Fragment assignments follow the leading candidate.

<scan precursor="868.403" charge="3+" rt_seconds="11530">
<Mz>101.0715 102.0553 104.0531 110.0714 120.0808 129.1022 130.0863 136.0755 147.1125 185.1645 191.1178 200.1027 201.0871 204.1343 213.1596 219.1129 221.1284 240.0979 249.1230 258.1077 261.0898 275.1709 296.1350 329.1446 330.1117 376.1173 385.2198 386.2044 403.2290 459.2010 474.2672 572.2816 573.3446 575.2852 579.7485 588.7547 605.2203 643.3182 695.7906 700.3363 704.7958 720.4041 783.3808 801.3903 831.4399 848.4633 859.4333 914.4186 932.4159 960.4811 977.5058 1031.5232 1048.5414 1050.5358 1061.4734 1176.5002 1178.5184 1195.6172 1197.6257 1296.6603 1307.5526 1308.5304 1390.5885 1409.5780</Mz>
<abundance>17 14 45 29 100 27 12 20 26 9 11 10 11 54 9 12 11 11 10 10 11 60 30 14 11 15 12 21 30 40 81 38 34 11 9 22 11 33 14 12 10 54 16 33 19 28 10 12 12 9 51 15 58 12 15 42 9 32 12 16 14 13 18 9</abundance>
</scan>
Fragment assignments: {"147.1125": "y1", "204.1343": "y2", "275.1709": "y3", "403.2290": "y4", "474.2672": "y5", "720.4041": "y7", "848.4633": "y8", "977.5058": "y9", "1048.5414": "y10", "1195.6172": "y11", "1296.6603": "y12", "296.1350": "b3", "459.2010": "b4", "572.2816": "b5", "643.3182": "b6", "700.3363": "b7", "801.3903": "b8", "1061.4734": "b10", "1176.5002": "b11", "588.7547": "b11^2", "1307.5526": "b12", "704.7958": "b13^2", "129.1022": "y1-H2O", "130.0863": "y1-NH3", "385.2198": "y4-H2O", "386.2044": "y4-NH3", "831.4399": "y8-NH3", "960.4811": "y9-NH3", "1031.5232": "y10-NH3", "783.3808": "b8-H2O", "914.4186": "b9-H2O", "579.7485": "b11-H2O^2", "1390.5885": "b13-H2O", "695.7906": "b13-H2O^2", "191.1178": "internal-FA-CO", "200.1027": "internal-AQ", "201.0871": "internal-AE", "219.1129": "internal-FA", "221.1284": "internal-TF-CO", "240.0979": "internal-EQ-H2O", "249.1230": "internal-TF", "258.1077": "internal-EQ", "261.0898": "internal-ME", "329.1446": "internal-AEQ", "376.1173": "internal-MED", "101.0715": "Imm-Q", "102.0553": "Imm-E", "104.0531": "Imm-M", "110.0714": "Imm-H", "120.0808": "Imm-F", "136.0755": "Imm-Y"}
Hits:
1. SAHYIAGTMEDMTFAEQFVAQAGK [99%]
Measured neutral mass: 2602.187 Da

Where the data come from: The sample material stems from Homo sapiens. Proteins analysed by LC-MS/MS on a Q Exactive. The sample: method: Q Exactive, LC-MS/MS. For these spectra the fragmentation method was HCD.